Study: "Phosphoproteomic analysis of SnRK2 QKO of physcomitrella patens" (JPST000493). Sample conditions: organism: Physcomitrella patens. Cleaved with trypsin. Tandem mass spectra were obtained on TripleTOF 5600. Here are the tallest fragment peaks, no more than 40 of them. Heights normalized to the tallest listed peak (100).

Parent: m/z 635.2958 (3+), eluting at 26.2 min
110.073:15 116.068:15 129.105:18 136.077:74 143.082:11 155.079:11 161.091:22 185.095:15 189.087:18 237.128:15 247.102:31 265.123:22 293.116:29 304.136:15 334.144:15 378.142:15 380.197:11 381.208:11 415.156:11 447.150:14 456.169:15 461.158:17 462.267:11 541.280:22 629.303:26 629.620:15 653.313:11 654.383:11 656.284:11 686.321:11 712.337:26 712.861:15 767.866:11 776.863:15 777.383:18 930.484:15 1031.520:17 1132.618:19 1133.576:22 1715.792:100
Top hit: STYEYQTTEFLHEQK
How sure: 0.90
Could also be: -
Modifications: none; Bonds covered: 6 of 14; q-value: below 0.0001; Observed mass: 1902.866 Da; Residues whose order the peaks leave open: S1-T2, Y5-T7, E9-L11, H12-K15
Annotation: immonium H at 110.073, immonium Y at 136.077, a2 at 161.091, b2 at 189.087, internal-YE at 293.116, b3-H2O at 334.144, y4 at 541.280, precursor-H2O+++ at 629.303, precursor-NH3+++ at 629.620, y11++ at 712.337, y12-H2O++ at 767.866, y12++ at 776.863, y7 at 930.484, y8 at 1031.520, y13 at 1715.792